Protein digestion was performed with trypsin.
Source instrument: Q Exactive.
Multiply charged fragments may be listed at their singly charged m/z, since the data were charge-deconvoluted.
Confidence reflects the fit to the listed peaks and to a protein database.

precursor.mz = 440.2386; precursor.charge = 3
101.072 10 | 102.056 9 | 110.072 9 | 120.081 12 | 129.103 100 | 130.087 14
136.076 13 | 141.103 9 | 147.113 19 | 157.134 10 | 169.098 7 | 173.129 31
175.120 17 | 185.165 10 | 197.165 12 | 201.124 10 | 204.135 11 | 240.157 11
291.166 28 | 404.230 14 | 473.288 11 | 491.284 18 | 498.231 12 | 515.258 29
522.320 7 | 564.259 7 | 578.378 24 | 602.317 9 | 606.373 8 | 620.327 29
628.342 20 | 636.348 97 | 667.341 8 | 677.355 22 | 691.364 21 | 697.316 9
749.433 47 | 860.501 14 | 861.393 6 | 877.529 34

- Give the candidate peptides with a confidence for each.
  KNSGQLAESLSGK
Chance of being right: 99%
Also possible: -

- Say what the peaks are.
    129.10 y1-H2O
  620.33 y6
  515.26 b5
  291.17 y3
  691.36 y7
  628.34 b6
  147.11 y1
  491.28 y5
  130.09 y1-NH3
  498.23 b5-NH3
  204.14 y2
  101.07 immonium Q
  602.32 y6-H2O
  102.06 immonium E

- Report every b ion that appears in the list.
  b5 and b6.

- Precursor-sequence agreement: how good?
  Since the calculated m/z is 440.2369, the error works out to +3.9 ppm.